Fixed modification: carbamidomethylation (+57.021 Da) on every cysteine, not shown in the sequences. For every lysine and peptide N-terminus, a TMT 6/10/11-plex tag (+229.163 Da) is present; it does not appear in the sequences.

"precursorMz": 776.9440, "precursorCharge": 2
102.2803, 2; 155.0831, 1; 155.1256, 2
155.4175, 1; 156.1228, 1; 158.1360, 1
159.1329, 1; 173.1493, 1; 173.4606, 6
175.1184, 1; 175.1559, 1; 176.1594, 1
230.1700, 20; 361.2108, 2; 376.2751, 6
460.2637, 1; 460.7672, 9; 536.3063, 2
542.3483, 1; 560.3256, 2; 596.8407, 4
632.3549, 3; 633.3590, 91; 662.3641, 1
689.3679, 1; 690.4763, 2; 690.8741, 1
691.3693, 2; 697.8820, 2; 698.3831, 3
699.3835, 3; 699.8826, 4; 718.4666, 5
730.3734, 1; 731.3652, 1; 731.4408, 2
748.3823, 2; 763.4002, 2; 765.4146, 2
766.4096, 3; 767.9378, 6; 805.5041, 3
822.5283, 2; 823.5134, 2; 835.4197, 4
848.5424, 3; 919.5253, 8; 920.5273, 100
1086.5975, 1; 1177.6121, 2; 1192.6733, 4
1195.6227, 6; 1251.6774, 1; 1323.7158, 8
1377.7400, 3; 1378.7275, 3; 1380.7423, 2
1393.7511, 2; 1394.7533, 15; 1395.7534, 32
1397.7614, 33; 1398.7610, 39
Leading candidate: MKSDPCK - 99%
Modifications: only the fixed ones
Calculated monoisotopic mass: 1551.8722 Da
Explained intensity: 56%
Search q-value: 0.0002
Protein's organism: Homo sapiens
Precursor neutral mass: 1551.873 Da
Order not fixed by the main ion series: none
Peak annotations: cleaved tag 230.1700, b1 361.2108, y1 376.2751, b4++ 460.7672, y2 536.3063, internal-KSD 560.3256, y6++ 596.8407, y3 633.3590, a2 690.4763, b2 718.4666, y4-H2O 730.3734, y4-NH3 731.3652, y4 748.3823, prec-H2O++ 767.9378, b3 805.5041, y5 835.4197, b4 920.5273, b6 1177.6121, y6 1192.6733

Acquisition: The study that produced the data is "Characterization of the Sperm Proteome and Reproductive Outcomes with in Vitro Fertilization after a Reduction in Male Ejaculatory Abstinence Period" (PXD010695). Sample: Homo sapiens. Conditions of this sample: material: sperm from semen; clinical group: normal. Protein digestion was performed with trypsin. MS/MS on Orbitrap Fusion, fragmentation by HCD.